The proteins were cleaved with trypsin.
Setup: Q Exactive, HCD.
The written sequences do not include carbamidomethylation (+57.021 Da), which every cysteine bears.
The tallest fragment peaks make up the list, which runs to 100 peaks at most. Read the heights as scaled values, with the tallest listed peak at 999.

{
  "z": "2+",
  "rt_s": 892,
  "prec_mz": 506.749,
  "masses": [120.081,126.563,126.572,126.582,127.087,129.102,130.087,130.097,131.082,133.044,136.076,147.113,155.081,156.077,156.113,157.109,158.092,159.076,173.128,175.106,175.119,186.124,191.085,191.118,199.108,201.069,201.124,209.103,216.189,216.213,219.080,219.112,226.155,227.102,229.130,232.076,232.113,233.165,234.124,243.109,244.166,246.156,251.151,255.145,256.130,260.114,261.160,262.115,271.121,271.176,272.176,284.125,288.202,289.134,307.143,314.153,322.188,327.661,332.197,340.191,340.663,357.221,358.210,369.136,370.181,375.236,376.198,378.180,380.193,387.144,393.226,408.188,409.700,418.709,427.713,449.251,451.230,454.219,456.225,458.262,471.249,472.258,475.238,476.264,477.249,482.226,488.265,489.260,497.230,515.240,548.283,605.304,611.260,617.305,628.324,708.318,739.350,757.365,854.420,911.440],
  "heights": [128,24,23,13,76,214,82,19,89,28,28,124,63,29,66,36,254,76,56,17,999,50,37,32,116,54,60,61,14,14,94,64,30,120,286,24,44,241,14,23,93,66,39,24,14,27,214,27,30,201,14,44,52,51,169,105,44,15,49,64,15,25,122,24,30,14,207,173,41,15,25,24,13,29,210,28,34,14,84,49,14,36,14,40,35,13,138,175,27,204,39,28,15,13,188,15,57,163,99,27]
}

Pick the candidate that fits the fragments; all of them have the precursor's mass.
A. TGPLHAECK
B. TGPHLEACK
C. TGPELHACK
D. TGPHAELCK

Candidate C.

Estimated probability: 0.99
Fragment assignments: 129.102 y1-H2O | 427.713 y7^2 | 515.240 y4 | 628.324 y5 | 378.180 y3 | 307.143 y2 | 757.365 y6 | 147.113 y1 | 854.420 y7 | 131.082 a2 | 456.225 y8^2 | 130.087 y1-NH3 | 159.076 b2 | 739.350 y6-H2O | 289.134 y2-H2O | 284.125 int. GPE | 322.188 int. LHA | 380.193 int. ELH | 548.283 int. PELHA | 477.249 int. PELH | 451.230 int. ELHA | 370.181 y6-H2O^2 | 418.709 y7-H2O^2 | 133.044 immonium C(cam) | 911.440 y8 | 497.230 y4-H2O | 369.136 int. HAC | 708.318 int. PELHAC | 256.130 b3 | 617.305 b6-H2O